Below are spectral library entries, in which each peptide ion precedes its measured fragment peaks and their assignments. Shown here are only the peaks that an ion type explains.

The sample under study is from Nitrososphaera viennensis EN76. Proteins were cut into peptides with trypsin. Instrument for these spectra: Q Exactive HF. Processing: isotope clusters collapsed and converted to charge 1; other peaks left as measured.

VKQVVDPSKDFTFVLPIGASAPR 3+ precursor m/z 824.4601
210.160	13	b(2)-H2O
211.144	28	b(2)-NH3
228.171	38	b(2)
249.124	16	FT internal
272.171	16	y(2)
327.203	22	QVV internal
339.201	13	b(3)-NH3
356.229	32	b(3)
441.264	17	y(9)^2+
455.297	42	b(4)
554.365	65	b(5)
558.299	167	y(6)
651.381	15	b(6)-H2O
669.394	85	b(6)
671.384	74	y(7)
676.329	17	PSKDFT internal
737.885	17	b(13)-NH3^2+
751.410	15	y(8)-NH3
768.436	999	y(8)
786.925	19	b(14)-H2O^2+
852.471	16	b(15)^2+
881.520	217	y(9)
980.585	97	y(10)
1127.652	55	y(11)
1228.710	20	y(12)
1344.713	34	b(12)
1463.786	43	a(13)
1491.782	99	b(13)
1590.848	108	b(14)
1802.976	47	y(17)
Confidence: very high

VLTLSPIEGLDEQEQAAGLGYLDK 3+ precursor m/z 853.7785
185.165	280	a(2)
211.145	128	PI internal
213.160	316	b(2)
215.139	111	LT internal
240.097	122	EQ-H2O internal
245.077	140	DE internal
258.109	152	EQ internal
262.140	191	y(2)
284.161	79	TLS-H2O internal
286.140	95	GLD internal
296.197	123	b(3)-H2O
302.171	88	TLS internal
314.208	220	b(3)
340.187	163	PIE internal
357.215	69	y(3)-H2O
375.223	172	y(3)
397.207	104	PIEG internal
496.313	189	b(5)-H2O
509.274	96	y(10)-H2O^2+
514.323	113	b(5)
538.287	145	y(4)
595.308	441	y(5)
625.319	196	PIEGLD internal
708.393	128	y(6)
724.463	68	b(7)
765.415	863	y(7)
836.454	999	y(8)
907.490	793	y(9)
1018.524	232	y(10)-NH3
1035.549	347	y(10)
1164.583	230	y(11)
1536.710	101	y(14)
Confidence: very high